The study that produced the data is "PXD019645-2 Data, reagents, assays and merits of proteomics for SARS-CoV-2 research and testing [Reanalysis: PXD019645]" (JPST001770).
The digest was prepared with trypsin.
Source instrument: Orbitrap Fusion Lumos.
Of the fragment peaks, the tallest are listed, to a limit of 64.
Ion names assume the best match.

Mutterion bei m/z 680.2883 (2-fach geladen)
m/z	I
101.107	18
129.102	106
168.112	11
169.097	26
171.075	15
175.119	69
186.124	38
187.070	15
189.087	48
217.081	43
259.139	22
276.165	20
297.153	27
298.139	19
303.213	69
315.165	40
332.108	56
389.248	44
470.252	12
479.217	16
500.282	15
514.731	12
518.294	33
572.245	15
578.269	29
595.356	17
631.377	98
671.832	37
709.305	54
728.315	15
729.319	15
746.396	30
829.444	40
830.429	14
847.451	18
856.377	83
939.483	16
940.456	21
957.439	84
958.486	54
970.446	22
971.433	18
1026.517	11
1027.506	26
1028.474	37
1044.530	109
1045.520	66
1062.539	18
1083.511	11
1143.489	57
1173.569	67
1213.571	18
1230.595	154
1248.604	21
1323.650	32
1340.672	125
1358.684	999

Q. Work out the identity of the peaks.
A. y1 +R (175.119) | y2 +K (303.213) | y4 +C[Carbamidomethyl]D (578.269) | y5 +M (709.305) | y6 +F (856.377) | y7 2+ +T (479.217) | y8 +A (1028.474) | y8 2+ (514.731) | y9 +D (1143.489) | y9 2+ (572.245) | b2 +SE (217.081) | b3 +D (332.108) | a2 (189.087) | imm(K) (101.107)

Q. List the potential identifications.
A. SEDATFMC[Carbamidomethyl]DKR [0.99]